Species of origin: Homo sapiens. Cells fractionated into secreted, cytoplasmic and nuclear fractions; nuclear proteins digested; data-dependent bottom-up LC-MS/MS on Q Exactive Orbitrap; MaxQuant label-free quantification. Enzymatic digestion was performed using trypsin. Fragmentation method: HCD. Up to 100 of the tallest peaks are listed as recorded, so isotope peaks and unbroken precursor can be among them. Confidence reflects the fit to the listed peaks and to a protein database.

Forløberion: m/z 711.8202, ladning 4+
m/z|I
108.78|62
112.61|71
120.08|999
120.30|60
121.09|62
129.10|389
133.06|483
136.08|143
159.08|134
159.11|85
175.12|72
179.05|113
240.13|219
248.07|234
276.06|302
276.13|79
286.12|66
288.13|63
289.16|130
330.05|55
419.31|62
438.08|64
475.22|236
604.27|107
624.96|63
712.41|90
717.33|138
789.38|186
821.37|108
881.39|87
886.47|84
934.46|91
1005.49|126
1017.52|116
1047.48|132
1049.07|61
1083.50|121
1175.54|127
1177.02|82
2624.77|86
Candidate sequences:
#1 N(+0.98)C(+57.02)FASVFEKYFQFQEEGKEGENR (leaning, 75%)
#2 NC(+57.02)FASVFEKYFQ(+0.98)FQEEGKEGENR (doubtful, 10%)
Positional isomers that this scan does not fully resolve.
Organism: Homo sapiens | Measured neutral mass: 2843.252 Da
Peak identities (first sequence): imm. F at 120.08; b2 at 276.06; y4 at 475.22; a2 at 248.07; y7 at 789.38; imm. Y at 136.08; y12-NH3++ at 717.33; AS internal at 159.08; y9 at 1047.48; y2 at 289.16; y10 at 1175.54; y5 at 604.27; b19-NH3++ at 1177.02; FQ internal at 276.13; y1 at 175.12; imm. F isotope at 121.09